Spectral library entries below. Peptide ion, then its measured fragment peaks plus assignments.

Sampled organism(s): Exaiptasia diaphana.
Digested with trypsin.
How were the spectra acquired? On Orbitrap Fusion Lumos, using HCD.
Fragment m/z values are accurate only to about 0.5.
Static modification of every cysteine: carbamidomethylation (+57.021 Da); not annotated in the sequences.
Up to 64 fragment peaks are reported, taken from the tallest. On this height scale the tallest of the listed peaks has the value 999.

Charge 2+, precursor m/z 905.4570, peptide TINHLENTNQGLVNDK
110.23 145 "immonium H"
129.13 378 "y(1)-H2O"
130.12 200
147.15 271 "y(1)"
187.19 433 "a(2)"
215.13 211 "b(2)"
224.17 172
230.12 150
235.14 165
244.16 137 "y(2)-H2O"
251.14 138
252.17 388
262.20 522 "y(2)"
329.24 215 "b(3)"
359.22 362 "y(3)-NH3"
365.32 229
376.22 999 "y(3)"
377.21 167 "y(3) M+1"
393.27 167
438.36 532
439.39 146
458.31 177 "y(4)-NH3"
466.28 588 "b(4)"
475.28 624 "y(4)"
494.35 134
551.47 246 "a(5)"
579.46 487 "b(5)"
580.42 136 "b(5) M+1"
588.41 146 "y(5)"
603.16 217
611.92 296 "b(11)^2"
645.47 419 "y(6)"
708.41 346 "b(6)"
709.46 196 "b(6) M+1"
741.59 492 "y(13)^2"
756.48 169 "y(7)-NH3"
772.56 136
773.39 194 "y(7)"
781.56 145
790.22 178
798.66 300 "y(14)^2"
822.48 165 "b(7)"
823.47 144
841.42 155
887.47 387 "y(8)"
888.50 299
896.88 262
897.52 190
923.55 145 "b(8)"
988.56 205 "y(9)"
1037.56 182 "b(9)"
1102.61 308 "y(10)"
1103.62 178 "y(10) M+1"
1165.60 164 "b(10)"
1205.60 144 "b(11)-NH3"
1214.66 189 "y(11)-NH3"
1222.70 281 "b(11)"
1223.72 180 "b(11) M+1"
1231.68 644 "y(11)"
1232.63 264 "y(11) M+1"
1335.74 232 "b(12)"
1336.73 140 "b(12) M+1"
1344.75 370 "y(12)"
1345.71 176 "y(12) M+1"
Match probability: 99%

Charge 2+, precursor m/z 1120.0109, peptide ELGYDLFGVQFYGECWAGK
120.15 185 "immonium F"
129.17 244 "y(1)-H2O"
136.13 772 "immonium Y"
147.10 156 "y(1)"
193.22 247
204.24 456 "y(2)"
215.22 436 "a(2)"
221.16 219
225.19 383 "b(2)-H2O"
243.17 313 "b(2)"
261.29 161
275.20 445 "y(3)"
279.20 231
300.19 251 "b(3)"
336.19 983
347.17 346
417.25 432
418.23 234
432.27 163
433.33 179
445.28 257 "b(4)-H2O"
449.29 374
461.33 471 "y(4)"
476.31 172
503.42 157
504.33 167
510.35 162
514.32 189
532.28 273
533.27 238
551.30 196
560.30 912 "b(5)-H2O"
561.32 258 "b(5)-H2O M+1"
562.27 178
578.31 267 "b(5)"
579.32 165
604.31 170 "y(5)-NH3"
608.28 176
621.31 734 "y(5)"
622.36 292 "y(5) M+1"
646.32 160
663.33 176 "a(6)"
673.41 274 "b(6)-H2O"
674.41 175
691.39 153 "b(6)"
725.46 175
750.39 324 "y(6)"
807.40 999 "y(7)"
808.38 429 "y(7) M+1"
877.46 193 "b(8)-H2O"
970.50 812 "y(8)"
971.48 505 "y(8) M+1"
1117.56 842 "y(9)"
1227.54 192 "y(10)-H2O"
1228.55 616
1229.59 350
1245.59 559 "y(10)"
1246.57 456 "y(10) M+1"
1344.70 185 "y(11)"
1401.69 824 "y(12)"
1402.69 605 "y(12) M+1"
1403.68 189
1548.74 251 "y(13)"
1549.74 210 "y(13) M+1"
Match probability: 99%

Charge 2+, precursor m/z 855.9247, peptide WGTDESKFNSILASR
120.11 117 "immonium F"
129.11 501
130.08 218
136.12 130
143.10 144
147.12 148
159.06 268
171.19 343
175.09 262 "y(1)"
185.09 105
199.19 359
200.18 105
216.16 144 "a(2)"
227.08 155
242.19 104
244.17 199 "b(2)"
245.13 166
258.19 126
262.20 173 "y(2)"
270.20 231
327.24 110 "b(3)-H2O"
328.25 117
333.23 179 "y(3)"
345.15 114 "b(3)"
373.25 147
385.19 137
389.28 130
403.13 117
446.37 262 "y(4)"
498.36 176
503.27 133
525.40 108
559.46 158 "y(5)"
561.25 107 "a(5)"
562.19 161
626.68 107 "y(11)^2"
646.47 220 "y(6)"
671.06 125
678.52 159
679.43 140
725.66 131
734.56 172 "y(13)^2"
754.20 138
760.46 443 "y(7)"
761.41 208 "y(7) M+1"
762.70 224
763.44 238
792.42 124
805.59 131
818.37 123
819.66 134
829.50 103
833.46 111
838.53 127
847.65 414
907.53 999 "y(8)"
908.54 285 "y(8) M+1"
917.39 117
1035.69 322 "y(9)"
1036.62 156 "y(9) M+1"
1122.72 378 "y(10)"
1123.65 232 "y(10) M+1"
1251.73 162 "y(11)"
1252.71 104 "y(11) M+1"
Match probability: 99%